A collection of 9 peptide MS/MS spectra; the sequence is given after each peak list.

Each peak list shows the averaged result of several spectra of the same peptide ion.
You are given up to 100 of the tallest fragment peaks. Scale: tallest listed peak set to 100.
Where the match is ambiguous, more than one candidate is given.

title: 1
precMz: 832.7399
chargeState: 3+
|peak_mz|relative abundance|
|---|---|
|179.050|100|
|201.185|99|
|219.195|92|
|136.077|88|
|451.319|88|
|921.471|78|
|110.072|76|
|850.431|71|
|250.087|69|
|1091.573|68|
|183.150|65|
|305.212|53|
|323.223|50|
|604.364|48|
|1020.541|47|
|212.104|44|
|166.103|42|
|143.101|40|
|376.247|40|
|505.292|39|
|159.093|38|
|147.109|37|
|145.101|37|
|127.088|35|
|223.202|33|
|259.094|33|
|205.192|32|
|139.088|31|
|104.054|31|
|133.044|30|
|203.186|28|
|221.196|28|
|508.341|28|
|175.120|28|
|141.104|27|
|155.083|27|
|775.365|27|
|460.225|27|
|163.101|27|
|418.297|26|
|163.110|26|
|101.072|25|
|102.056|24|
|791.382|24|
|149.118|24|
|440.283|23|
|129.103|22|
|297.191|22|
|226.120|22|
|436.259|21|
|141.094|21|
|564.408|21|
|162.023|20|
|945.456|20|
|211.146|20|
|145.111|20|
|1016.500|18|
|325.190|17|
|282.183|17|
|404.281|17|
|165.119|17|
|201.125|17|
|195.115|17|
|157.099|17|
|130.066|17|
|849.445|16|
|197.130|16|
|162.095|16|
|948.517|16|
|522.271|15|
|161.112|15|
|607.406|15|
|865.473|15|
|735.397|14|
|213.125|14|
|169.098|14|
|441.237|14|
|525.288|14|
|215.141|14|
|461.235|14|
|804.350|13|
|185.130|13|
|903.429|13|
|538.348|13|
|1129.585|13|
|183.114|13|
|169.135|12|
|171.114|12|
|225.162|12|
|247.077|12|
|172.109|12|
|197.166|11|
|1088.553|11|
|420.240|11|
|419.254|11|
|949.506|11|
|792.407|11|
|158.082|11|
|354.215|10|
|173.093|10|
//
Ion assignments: {"102.056": "Imm-E", "104.054": "Imm-M", "133.044": "Imm-C(cam)", "136.077": "Imm-Y", "179.050": "y1+", "212.104": "internal-PGG", "226.120": "internal-APG", "250.087": "y2+", "282.183": "internal-PIA", "305.212": "tag ion", "325.190": "internal-VAPG", "376.247": "b1+", "460.225": "y4+", "461.235": "y4+ isotope", "505.292": "b2+", "604.364": "b3+", "735.397": "b4+", "850.431": "b5+", "921.471": "b6+", "1020.541": "b7+", "1091.573": "b8+"}
Proposed peptide: (itraq8)-AEVMDAVAPGGLGGTYAGN(deam)PIAC(cam)
Probability correct: 0.99
Calculated monoisotopic mass: 2495.1979 Da | Cleavages seen: 11 of 22

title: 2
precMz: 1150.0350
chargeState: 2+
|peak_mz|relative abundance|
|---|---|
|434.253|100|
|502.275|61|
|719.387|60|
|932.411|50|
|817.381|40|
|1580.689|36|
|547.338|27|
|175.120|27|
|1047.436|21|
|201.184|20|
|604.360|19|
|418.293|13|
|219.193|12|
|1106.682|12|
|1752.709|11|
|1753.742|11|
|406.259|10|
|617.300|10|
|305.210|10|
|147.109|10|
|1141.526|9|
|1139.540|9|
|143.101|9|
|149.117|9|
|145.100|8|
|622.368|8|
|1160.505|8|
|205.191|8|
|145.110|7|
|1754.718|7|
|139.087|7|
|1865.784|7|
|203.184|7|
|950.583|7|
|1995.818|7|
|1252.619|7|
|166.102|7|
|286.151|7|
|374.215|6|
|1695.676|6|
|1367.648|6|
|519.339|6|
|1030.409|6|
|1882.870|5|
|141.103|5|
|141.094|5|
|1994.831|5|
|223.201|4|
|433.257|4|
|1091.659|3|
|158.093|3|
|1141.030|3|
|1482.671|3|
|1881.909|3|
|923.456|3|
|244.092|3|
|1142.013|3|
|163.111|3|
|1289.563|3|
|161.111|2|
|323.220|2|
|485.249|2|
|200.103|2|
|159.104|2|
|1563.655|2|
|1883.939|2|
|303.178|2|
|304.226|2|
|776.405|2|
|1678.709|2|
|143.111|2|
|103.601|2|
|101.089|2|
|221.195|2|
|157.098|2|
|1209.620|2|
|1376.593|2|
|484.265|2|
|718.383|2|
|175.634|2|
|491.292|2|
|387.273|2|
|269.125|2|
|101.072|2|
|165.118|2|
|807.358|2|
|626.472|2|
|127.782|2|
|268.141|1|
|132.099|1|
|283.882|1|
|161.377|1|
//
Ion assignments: {"101.072": "Imm-Q", "158.093": "y1-NH3+", "175.120": "y1+", "200.103": "internal-QA", "244.092": "internal-DQ", "286.151": "y2-NH3+", "303.178": "y2+", "305.210": "tag ion", "374.215": "y3+", "406.259": "a1+", "434.253": "b1+", "484.265": "y4-H2O+", "485.249": "y4-NH3+", "502.275": "y4+", "519.339": "a2+", "547.338": "b2+", "604.360": "b3+", "617.300": "y5+", "719.387": "b4+", "776.405": "b5+", "817.381": "y7+", "923.456": "b6+", "932.411": "y8+", "1030.409": "y9-NH3+", "1047.436": "y9+", "1139.540": "b8+", "1141.030": "p-H2O++", "1141.526": "p-NH3++", "1142.013": "p-NH3++ isotope", "1160.505": "y10+", "1252.619": "b9+", "1289.563": "y11+", "1367.648": "b10+", "1376.593": "y12+", "1482.671": "b11+", "1563.655": "y14-NH3+", "1580.689": "y14+", "1678.709": "y15-NH3+", "1695.676": "y15+", "1752.709": "y16+", "1865.784": "y17+"}
Proposed peptide: (itraq8)-EIGN(deam)GFSELN(deam)DAEDQAQR
Probability correct: 0.99
Calculated monoisotopic mass: 2298.0555 Da | Cleavages seen: 16 of 17

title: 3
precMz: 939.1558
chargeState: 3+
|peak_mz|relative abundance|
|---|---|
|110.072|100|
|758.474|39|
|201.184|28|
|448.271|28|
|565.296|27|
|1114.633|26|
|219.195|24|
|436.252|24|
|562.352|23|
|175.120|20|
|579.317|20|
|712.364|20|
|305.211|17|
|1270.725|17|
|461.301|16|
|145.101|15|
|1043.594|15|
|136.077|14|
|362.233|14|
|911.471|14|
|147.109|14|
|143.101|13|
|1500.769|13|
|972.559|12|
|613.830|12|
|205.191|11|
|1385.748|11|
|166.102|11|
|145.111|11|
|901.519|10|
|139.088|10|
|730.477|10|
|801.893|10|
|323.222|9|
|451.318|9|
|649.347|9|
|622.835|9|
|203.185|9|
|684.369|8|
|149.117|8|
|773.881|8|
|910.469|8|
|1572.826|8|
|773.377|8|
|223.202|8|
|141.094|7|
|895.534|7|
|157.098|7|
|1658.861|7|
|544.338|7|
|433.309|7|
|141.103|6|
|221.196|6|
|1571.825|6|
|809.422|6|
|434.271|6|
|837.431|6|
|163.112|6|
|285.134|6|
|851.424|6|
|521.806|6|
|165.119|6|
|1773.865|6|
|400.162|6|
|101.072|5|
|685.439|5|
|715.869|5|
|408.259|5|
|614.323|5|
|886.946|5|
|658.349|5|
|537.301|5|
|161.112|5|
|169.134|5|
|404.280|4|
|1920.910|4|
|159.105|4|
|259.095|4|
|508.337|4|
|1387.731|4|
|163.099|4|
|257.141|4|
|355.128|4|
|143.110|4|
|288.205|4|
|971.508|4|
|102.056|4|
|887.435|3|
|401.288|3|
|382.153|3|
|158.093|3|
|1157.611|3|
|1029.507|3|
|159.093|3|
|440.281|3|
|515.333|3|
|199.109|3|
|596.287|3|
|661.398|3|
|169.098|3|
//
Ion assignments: {"102.056": "Imm-E", "110.072": "Imm-H", "157.098": "internal-GV", "158.093": "y1-NH3+", "175.120": "y1+", "199.109": "internal-TP", "257.141": "internal-HF-CO", "285.134": "internal-HF", "288.205": "y2+", "305.211": "tag ion", "362.233": "b1+", "400.162": "internal-HFD", "401.288": "y3+", "433.309": "a2+", "448.271": "b6++", "461.301": "b2+", "515.333": "y4+", "521.806": "b7++", "544.338": "b3-H2O+", "562.352": "b3+", "579.317": "b8++", "596.287": "internal-PVHFD", "613.830": "b9-H2O++", "614.323": "b9-H2O++ isotope", "622.835": "b9++", "649.347": "b10-H2O++", "658.349": "b10++", "684.369": "y14-H2O++", "685.439": "y6+", "715.869": "b11++", "730.477": "a5+", "758.474": "b5+", "773.377": "b12++", "773.881": "b12++ isotope", "801.893": "b13++", "851.424": "b14++", "886.946": "b15++", "887.435": "y18++", "895.534": "b6+", "901.519": "y8+", "972.559": "y9+", "1029.507": "y20++", "1043.594": "y10+", "1114.633": "y11+", "1157.611": "b8+", "1270.725": "y13+", "1385.748": "y14+", "1500.769": "y15+", "1571.825": "y16+", "1572.826": "y16+ isotope", "1658.861": "y17+", "1773.865": "y18+", "1920.910": "y19+"}
Proposed peptide: (itraq8)-GVTPVHFDSAN(deam)DGVAAASEAVNLLR
Probability correct: 0.99
Calculated monoisotopic mass: 2814.4455 Da | Cleavages seen: 21 of 24

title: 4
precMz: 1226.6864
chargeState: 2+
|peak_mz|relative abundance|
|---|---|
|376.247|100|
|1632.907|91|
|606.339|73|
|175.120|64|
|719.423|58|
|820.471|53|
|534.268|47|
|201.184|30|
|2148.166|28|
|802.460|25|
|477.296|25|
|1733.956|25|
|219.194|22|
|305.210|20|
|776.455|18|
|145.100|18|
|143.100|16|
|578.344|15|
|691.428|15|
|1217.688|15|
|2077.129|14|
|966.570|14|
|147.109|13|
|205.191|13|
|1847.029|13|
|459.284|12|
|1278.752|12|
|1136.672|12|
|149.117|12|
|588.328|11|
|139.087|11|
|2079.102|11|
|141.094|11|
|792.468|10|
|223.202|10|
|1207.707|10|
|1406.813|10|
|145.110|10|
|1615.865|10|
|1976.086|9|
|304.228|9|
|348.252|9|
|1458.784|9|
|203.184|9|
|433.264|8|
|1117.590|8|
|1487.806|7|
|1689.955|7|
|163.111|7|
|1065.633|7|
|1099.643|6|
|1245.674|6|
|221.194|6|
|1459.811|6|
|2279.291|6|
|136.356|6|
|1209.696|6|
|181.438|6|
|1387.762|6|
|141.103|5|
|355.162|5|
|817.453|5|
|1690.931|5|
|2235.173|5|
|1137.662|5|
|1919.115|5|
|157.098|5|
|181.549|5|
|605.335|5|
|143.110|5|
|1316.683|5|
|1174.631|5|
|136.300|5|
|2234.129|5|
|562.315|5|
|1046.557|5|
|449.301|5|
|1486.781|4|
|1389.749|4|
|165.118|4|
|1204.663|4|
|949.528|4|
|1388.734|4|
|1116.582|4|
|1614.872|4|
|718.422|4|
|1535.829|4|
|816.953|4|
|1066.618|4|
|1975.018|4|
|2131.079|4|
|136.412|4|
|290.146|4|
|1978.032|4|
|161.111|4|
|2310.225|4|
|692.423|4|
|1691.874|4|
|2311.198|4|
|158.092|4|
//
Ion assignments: {"158.092": "y1-NH3+", "175.120": "y1+", "290.146": "y2+", "305.210": "tag ion", "348.252": "a1+", "355.162": "internal-PEQ", "376.247": "b1+", "449.301": "a2+", "459.284": "b2-H2O+", "477.296": "b2+", "534.268": "y4+", "578.344": "a3+", "588.328": "b3-H2O+", "606.339": "b3+", "691.428": "a4+", "692.423": "a4+ isotope", "719.423": "b4+", "792.468": "a5+", "802.460": "b5-H2O+", "816.953": "y12++", "817.453": "y12++ isotope", "820.471": "b5+", "949.528": "y5-NH3+", "966.570": "y5+", "1046.557": "b7+", "1065.633": "y6+", "1136.672": "y7+", "1137.662": "y7+ isotope", "1174.631": "b8+", "1207.707": "y8+", "1217.688": "p-H2O++", "1245.674": "b9+", "1278.752": "y9+", "1316.683": "b10+", "1387.762": "b11+", "1406.813": "y10+", "1486.781": "b12+", "1487.806": "b12+ isotope", "1535.829": "y11+", "1614.872": "y12-H2O+", "1615.865": "y12-NH3+", "1632.907": "y12+", "1733.956": "y13+", "1847.029": "y14+", "1919.115": "b13+", "1976.086": "y15+", "2077.129": "y16+"}
Proposed peptide: (itraq8)-ATELTPEQAAAVK(itraq8)PFDR
Probability correct: 0.99
Calculated monoisotopic mass: 2451.3583 Da | Cleavages seen: 15 of 16

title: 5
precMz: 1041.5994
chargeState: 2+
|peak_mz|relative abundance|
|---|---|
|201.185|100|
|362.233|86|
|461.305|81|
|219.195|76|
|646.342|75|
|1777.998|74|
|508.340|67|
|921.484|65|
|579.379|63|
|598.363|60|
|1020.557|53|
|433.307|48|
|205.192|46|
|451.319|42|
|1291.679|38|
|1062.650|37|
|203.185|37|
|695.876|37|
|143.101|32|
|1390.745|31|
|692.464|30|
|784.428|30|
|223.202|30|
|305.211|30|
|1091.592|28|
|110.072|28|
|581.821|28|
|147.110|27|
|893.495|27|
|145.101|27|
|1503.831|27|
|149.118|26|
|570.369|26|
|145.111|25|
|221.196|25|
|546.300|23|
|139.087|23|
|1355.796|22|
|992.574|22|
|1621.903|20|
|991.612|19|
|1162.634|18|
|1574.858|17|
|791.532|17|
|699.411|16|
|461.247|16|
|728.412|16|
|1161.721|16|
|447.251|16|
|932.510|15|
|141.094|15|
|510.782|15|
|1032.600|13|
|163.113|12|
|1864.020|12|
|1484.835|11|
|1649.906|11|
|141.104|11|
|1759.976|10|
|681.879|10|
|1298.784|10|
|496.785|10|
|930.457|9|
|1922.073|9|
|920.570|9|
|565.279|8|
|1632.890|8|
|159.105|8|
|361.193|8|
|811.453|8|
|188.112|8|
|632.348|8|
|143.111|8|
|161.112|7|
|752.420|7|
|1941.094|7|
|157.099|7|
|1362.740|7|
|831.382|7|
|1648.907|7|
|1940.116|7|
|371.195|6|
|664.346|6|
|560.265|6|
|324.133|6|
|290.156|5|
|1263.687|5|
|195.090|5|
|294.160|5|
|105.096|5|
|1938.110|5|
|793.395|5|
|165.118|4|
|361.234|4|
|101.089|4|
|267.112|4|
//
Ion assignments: {"110.072": "Imm-H", "195.090": "internal-GH", "267.112": "internal-HE", "294.160": "internal-GHV", "305.211": "tag ion", "324.133": "internal-HEG", "362.233": "b1+", "371.195": "internal-VAAE", "433.307": "a2+", "451.319": "y1+", "461.305": "b2+", "508.340": "y2+", "510.782": "b7++", "546.300": "b8++", "570.369": "a3+", "579.379": "y3+", "581.821": "b9++", "598.363": "b3+", "646.342": "b10++", "692.464": "y4+", "695.876": "b11++", "752.420": "b12++", "784.428": "b5+", "791.532": "y5+", "811.453": "y13++", "893.495": "a6+", "920.570": "y6+", "921.484": "b6+", "991.612": "y7+", "992.574": "a7+", "1020.557": "b7+", "1032.600": "p-H2O++", "1062.650": "y8+", "1091.592": "b8+", "1161.721": "y9+", "1162.634": "b9+", "1263.687": "a10+", "1291.679": "b10+", "1298.784": "y10+", "1355.796": "y11+", "1362.740": "a11+", "1390.745": "b11+", "1484.835": "y12+", "1503.831": "b12+", "1574.858": "b13+", "1621.903": "y13+"}
Proposed peptide: (itraq8)-GVHEGHVAAEVIAGK(itraq8)
Probability correct: 0.99
Calculated monoisotopic mass: 2081.1843 Da | Cleavages seen: 14 of 14

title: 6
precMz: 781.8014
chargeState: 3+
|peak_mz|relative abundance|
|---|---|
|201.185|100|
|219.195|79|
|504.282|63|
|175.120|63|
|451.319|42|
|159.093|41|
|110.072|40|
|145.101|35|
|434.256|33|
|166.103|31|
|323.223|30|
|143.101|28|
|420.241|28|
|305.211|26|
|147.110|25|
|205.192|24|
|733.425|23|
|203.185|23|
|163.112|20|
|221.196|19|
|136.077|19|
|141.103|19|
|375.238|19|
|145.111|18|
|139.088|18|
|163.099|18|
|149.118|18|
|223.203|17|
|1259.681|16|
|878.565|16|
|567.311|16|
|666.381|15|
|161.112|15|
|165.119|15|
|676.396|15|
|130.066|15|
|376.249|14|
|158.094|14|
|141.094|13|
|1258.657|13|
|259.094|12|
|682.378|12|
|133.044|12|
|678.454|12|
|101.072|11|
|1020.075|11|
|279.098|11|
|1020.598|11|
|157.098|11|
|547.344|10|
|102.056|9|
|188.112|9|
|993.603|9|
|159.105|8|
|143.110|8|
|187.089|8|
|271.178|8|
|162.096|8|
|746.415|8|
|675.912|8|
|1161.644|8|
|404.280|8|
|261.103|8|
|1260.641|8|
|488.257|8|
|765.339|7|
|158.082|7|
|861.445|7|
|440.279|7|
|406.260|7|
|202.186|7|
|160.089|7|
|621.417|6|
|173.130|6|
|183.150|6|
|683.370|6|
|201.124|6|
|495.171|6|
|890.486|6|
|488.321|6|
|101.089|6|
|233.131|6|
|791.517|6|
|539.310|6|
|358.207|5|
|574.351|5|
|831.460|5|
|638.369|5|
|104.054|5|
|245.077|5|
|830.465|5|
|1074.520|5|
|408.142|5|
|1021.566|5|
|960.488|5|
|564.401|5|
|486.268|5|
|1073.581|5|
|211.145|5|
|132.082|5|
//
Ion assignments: {"102.056": "Imm-E", "305.211": "tag ion", "406.260": "a1+", "434.256": "b1+", "451.319": "y1+", "547.344": "b2+", "564.401": "y2+", "621.417": "y3+", "675.912": "b6++", "676.396": "b3+", "678.454": "y4+", "733.425": "b7++", "791.517": "y5+", "878.565": "y6+", "890.486": "b11++", "993.603": "y7+"}
Proposed peptide: (itraq8)-ELEK(itraq8)LEN(deam)SLGGIK(itraq8)
Probability correct: 0.90
Calculated monoisotopic mass: 2342.3825 Da | Cleavages seen: 10 of 12

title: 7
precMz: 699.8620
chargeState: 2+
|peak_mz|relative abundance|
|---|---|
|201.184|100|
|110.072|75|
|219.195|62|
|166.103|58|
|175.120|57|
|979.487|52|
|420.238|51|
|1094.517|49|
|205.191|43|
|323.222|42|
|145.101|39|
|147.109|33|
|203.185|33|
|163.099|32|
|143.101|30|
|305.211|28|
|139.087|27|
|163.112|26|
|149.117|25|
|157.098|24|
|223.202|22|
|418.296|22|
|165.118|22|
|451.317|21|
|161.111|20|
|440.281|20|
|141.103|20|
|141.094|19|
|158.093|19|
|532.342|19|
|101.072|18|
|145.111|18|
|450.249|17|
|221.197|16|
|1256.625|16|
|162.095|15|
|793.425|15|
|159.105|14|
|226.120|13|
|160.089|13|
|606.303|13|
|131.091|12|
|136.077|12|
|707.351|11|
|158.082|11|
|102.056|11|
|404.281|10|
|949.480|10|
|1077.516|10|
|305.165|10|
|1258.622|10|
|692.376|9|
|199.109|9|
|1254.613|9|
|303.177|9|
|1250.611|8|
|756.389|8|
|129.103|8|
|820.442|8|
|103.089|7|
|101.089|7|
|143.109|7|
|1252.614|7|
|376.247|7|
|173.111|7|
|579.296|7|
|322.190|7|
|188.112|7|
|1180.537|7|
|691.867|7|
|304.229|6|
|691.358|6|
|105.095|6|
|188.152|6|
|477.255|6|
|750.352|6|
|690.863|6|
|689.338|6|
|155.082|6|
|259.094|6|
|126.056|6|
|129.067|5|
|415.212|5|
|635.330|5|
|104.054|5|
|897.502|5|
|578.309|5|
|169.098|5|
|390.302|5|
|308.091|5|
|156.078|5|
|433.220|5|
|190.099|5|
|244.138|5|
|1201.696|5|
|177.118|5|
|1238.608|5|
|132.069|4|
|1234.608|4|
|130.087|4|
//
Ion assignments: {"101.072": "Imm-Q", "102.056": "Imm-E", "158.093": "y1-NH3+", "175.120": "y1+", "305.165": "y2-NH3+", "305.211": "tag ion", "322.190": "y2+", "420.238": "b1+", "433.220": "y3-NH3+", "450.249": "y3+", "477.255": "b2+", "578.309": "a3+", "579.296": "y4+", "606.303": "b3+", "689.338": "b4-H2O+", "690.863": "p-H2O++", "691.358": "p-NH3++", "691.867": "p-NH3++ isotope", "692.376": "y5+", "707.351": "b4+", "793.425": "y6+", "820.442": "b5+", "949.480": "b6+", "979.487": "y8+", "1077.516": "b7+"}
Proposed peptide: (itraq8)-DGETLEQFR
Probability correct: 0.99
Calculated monoisotopic mass: 1397.7094 Da | Cleavages seen: 8 of 8

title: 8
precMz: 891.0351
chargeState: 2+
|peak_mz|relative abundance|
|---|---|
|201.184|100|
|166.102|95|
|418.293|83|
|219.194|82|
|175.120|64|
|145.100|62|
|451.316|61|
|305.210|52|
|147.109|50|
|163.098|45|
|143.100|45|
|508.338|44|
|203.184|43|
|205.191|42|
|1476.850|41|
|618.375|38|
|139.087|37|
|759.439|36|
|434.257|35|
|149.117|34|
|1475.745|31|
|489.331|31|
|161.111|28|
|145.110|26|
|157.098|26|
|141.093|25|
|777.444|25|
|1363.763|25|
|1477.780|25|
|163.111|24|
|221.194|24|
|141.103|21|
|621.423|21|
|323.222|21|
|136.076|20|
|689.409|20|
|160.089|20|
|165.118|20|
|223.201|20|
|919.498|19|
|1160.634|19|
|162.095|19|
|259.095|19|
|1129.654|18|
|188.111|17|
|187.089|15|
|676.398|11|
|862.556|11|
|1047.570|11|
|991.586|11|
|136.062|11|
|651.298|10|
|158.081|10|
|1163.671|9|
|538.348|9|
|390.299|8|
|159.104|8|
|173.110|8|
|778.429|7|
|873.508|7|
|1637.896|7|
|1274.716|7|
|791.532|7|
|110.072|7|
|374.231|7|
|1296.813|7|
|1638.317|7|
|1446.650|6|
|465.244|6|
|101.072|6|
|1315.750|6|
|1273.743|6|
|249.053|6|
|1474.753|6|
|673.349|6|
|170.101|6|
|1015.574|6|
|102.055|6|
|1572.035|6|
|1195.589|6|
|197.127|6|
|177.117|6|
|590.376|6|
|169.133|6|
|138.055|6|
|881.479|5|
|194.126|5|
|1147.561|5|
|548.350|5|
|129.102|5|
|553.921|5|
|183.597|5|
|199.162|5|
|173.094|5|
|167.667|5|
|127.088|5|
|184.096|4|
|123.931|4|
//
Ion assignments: {"102.055": "Imm-E", "305.210": "tag ion", "390.299": "a1+", "418.293": "b1+", "451.316": "y1+", "489.331": "b2+", "508.338": "y2+", "590.376": "a3+", "618.375": "b3+", "621.423": "y3+", "689.409": "b4+", "791.532": "y5+", "862.556": "y6+", "919.498": "b6+", "991.586": "y7+", "1047.570": "b8+", "1160.634": "b9+", "1163.671": "y9+", "1273.743": "b10+", "1274.716": "y10-H2O+", "1363.763": "y11+"}
Proposed peptide: (itraq8)-IAEATEAGLLGK(itraq8)
Probability correct: 0.99
Calculated monoisotopic mass: 1780.0556 Da | Cleavages seen: 11 of 11

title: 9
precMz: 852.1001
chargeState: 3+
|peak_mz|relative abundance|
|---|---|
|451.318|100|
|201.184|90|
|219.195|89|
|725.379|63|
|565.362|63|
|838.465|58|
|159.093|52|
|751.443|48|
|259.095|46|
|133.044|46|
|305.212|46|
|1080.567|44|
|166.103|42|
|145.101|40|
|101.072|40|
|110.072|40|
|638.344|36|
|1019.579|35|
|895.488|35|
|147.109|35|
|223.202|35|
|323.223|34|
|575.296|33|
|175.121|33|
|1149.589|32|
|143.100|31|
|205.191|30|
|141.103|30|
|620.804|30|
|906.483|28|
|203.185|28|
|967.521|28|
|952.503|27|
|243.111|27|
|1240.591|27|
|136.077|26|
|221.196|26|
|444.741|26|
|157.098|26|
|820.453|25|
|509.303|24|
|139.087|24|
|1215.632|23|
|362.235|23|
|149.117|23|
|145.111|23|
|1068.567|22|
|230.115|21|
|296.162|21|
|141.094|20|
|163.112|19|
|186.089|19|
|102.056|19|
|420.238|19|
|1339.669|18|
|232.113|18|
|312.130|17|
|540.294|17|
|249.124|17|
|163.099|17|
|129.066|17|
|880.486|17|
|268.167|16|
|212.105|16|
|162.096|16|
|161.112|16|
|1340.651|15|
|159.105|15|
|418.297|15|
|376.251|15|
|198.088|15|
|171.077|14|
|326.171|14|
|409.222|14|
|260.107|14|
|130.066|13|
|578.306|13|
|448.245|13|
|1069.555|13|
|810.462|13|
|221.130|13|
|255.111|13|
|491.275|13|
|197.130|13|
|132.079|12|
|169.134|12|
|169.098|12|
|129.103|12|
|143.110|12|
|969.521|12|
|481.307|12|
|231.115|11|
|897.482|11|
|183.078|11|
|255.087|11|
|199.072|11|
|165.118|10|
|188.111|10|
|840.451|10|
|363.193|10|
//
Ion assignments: {"101.072": "Imm-Q", "102.056": "Imm-E", "133.044": "Imm-C(cam)", "159.093": "Imm-W", "243.111": "internal-GGQ", "305.212": "tag ion", "362.235": "b1+", "451.318": "y1+", "481.307": "a2+", "509.303": "b2+", "565.362": "y2+", "638.344": "b3+", "725.379": "b4+", "751.443": "y3+", "810.462": "a5+", "820.453": "b5-H2O+", "838.465": "b5+", "880.486": "y4+", "895.488": "b6+", "952.503": "b7+", "967.521": "y5+", "1068.567": "y6+", "1069.555": "y6+ isotope", "1080.567": "b8+", "1215.632": "y7+", "1240.591": "b9+", "1339.669": "b10+", "1340.651": "b10+ isotope"}
Proposed peptide: (itraq8)-GFESIGGQC(cam)VFTSEWNK(itraq8)
Probability correct: 0.99
Calculated monoisotopic mass: 2553.2783 Da | Cleavages seen: 16 of 16

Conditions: The sample was sourced from Escherichia coli. Fragmentation was done with HCD.